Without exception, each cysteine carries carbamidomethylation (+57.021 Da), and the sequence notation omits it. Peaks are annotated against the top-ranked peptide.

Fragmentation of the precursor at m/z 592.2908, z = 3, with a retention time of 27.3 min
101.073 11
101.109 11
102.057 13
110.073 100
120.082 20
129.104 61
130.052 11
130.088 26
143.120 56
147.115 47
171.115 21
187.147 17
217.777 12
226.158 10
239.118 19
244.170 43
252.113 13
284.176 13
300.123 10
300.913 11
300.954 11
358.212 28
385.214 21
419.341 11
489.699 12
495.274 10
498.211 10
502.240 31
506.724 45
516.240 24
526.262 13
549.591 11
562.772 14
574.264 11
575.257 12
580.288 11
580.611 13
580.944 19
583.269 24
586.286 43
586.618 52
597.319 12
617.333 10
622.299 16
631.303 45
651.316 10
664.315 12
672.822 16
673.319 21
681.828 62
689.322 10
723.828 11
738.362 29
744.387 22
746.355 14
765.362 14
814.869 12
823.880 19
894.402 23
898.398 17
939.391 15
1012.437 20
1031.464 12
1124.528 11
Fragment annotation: 147.115 y1 | 284.176 y2 | 597.319 y5 | 744.387 y6 | 1124.528 y9 | 562.772 y9^2 | 631.303 y10^2 | 681.828 y11^2 | 738.362 y12^2 | 526.262 y13^3 | 300.123 b3 | 651.316 b6 | 765.362 b7 | 894.402 b8 | 1031.464 b9 | 516.240 b9^2 | 689.322 b12^2 | 746.355 b13^2 | 814.869 b14^2 | 129.104 y1-H2O | 130.088 y1-NH3 | 580.288 y5-NH3 | 622.299 y10-H2O^2 | 672.822 y11-H2O^2 | 673.319 y11-NH3^2 | 586.286 prec-H2O^3 | 586.618 prec-NH3^3 | 239.118 internal TH | 252.113 internal HN | 101.073 imm Q | 101.109 imm K | 102.057 imm E | 110.073 imm H | 120.082 imm F
Assignment: (pyro)-QSTITHNEHFQANHK 0.99
Chemical formula: C76H111N25O25 | Calculated monoisotopic mass: 1773.8183 Da | Precursor mass error: +18.2 ppm | Measured neutral mass: 1773.851 Da | Order taken from the database: Q1-S2, Q11-A12

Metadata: Recorded for this sample: material: bacterial cells; medium: meat simulation medium; time: exponential growth phase. Protein digestion was performed with trypsin. Instrument used: Q Exactive HF-X. Fragmentation used: HCD.